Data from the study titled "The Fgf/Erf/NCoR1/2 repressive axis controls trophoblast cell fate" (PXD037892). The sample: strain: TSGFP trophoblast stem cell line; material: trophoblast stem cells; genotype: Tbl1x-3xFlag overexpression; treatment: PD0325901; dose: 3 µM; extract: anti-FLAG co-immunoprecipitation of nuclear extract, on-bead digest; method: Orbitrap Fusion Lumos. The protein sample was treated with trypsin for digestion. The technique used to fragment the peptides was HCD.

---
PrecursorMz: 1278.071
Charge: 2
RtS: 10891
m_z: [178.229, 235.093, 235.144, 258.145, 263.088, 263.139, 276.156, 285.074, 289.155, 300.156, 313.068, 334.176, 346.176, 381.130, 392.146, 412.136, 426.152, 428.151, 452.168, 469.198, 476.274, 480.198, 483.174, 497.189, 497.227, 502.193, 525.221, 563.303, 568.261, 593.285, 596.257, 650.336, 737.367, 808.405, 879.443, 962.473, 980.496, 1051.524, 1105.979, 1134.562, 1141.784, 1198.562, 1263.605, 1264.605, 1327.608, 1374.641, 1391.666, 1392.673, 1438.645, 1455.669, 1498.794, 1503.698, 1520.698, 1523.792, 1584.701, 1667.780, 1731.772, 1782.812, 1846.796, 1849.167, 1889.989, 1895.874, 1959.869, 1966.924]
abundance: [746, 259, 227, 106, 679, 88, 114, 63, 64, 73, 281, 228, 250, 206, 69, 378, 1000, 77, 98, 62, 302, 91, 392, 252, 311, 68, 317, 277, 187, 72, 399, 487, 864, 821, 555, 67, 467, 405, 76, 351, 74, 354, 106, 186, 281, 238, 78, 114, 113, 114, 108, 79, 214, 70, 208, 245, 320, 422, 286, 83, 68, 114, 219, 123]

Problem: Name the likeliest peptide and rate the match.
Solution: LC[Methylthio]YVALDFEQEM[Oxidation]ATAASSSSLEK (99%)

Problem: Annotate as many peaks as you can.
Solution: 235.09 is a2, 235.14 is internal YV-CO, 258.15 is y2-H2O, 263.09 is b2, 263.14 is internal YV, 276.16 is y2, 285.07 is internal C[Methylthio]Y-CO, 300.16 is internal ALD, 313.07 is internal C[Methylthio]Y, 334.18 is internal YVA, 392.15 is internal DFE, 412.14 is internal C[Methylthio]YV, 426.15 is b3, 476.27 is y4, 483.17 is internal C[Methylthio]YVA, 497.23 is a4, 525.22 is b4, 563.30 is y5, 568.26 is a5, 596.26 is b5, 650.34 is y6, 737.37 is y7, 808.41 is y8, 879.44 is y9, 962.47 is y10-H2O, 980.50 is y10, 1051.52 is y11, 1134.56 is y12-CH4SO, 1198.56 is y12, 1263.61 is y13-CH4SO, 1327.61 is y13, 1391.67 is y14-CH4SO, 1392.67 is y14-CH4SO iso1, 1438.65 is y14-NH3, 1455.67 is y14, 1520.70 is y15-CH4SO, 1584.70 is y15, 1667.78 is y16-CH4SO, 1731.77 is y16, 1782.81 is y17-CH4SO, 1846.80 is y17, 1959.87 is y18, 1966.92 is y19-CH4SO

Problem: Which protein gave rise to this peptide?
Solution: Actin, cytoplasmic 2 (Actg1, P63260), residues 216 to 238; the same sequence is also encoded elsewhere (other genes: 1).

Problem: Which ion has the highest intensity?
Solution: m/z 426.152 corresponds to b3, i.e. the first 3 residues (LCY), charge 1+.